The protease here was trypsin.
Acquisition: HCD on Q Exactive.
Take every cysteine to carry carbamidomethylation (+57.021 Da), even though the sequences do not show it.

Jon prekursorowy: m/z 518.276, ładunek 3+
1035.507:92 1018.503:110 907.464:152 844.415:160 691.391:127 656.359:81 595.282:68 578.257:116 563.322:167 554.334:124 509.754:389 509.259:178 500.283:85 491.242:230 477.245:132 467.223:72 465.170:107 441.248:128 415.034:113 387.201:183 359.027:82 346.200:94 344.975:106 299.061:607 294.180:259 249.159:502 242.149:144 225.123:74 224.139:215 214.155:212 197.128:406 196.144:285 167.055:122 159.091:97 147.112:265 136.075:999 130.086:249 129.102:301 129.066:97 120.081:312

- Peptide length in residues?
  Residues: 12.

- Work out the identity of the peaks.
  120.081: imm(F)
129.102: y1-H2O
130.086: y1-NH3
136.075: imm(Y)
147.112: y1
214.155: a2
224.139: b2-H2O
225.123: b2-NH3
242.149: b2
294.180: y2
346.200: y5++
387.201: b3-H2O
441.248: y3
467.223: TDHL internal
491.242: b8-H2O++
500.283: b4-H2O
509.259: y8-H2O++
509.754: y8-NH3++
554.334: y4
691.391: y5
844.415: b7-H2O
907.464: y7
1018.503: y8-NH3

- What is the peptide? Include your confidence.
  QLYIQTDHLFFK
Reliability: 99%